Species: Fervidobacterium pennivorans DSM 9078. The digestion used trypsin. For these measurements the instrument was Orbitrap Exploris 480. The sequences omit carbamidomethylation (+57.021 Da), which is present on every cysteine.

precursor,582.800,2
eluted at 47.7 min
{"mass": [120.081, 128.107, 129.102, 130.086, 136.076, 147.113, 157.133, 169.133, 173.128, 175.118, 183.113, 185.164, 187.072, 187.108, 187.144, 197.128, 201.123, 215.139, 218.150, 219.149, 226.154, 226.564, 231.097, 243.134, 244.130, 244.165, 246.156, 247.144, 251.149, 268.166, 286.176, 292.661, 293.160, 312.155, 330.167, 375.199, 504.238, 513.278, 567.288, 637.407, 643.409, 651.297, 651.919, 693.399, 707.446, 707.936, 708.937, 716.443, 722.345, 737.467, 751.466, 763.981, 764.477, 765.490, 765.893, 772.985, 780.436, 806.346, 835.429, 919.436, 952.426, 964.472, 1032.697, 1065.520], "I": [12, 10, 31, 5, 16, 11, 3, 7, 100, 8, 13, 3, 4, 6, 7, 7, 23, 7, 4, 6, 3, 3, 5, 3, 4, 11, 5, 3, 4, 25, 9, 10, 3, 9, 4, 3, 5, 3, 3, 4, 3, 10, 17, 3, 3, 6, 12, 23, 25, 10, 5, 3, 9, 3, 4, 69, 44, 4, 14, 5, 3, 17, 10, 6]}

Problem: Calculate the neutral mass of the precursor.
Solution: 1163.585 Da, where the mass equals 2 times (m/z − 1.00728).

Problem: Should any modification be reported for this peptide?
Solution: No, there is none to report.

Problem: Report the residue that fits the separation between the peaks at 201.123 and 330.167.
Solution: It works out to 129.044, which fits glutamate (E) (residue mass 129.043).

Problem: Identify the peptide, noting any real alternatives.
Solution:
1. VTEIAFEEAR: 99%

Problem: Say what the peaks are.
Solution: 173.128 a2 | 722.345 y6 | 201.123 b2 | 964.472 y8 | 835.429 y7 | 183.113 b2-H2O | 120.081 immonium F | 312.155 b3-H2O | 175.118 y1 | 1065.520 y9 | 246.156 y2 | 919.436 b8 | 504.238 y4 | 330.167 b3 | 375.199 y3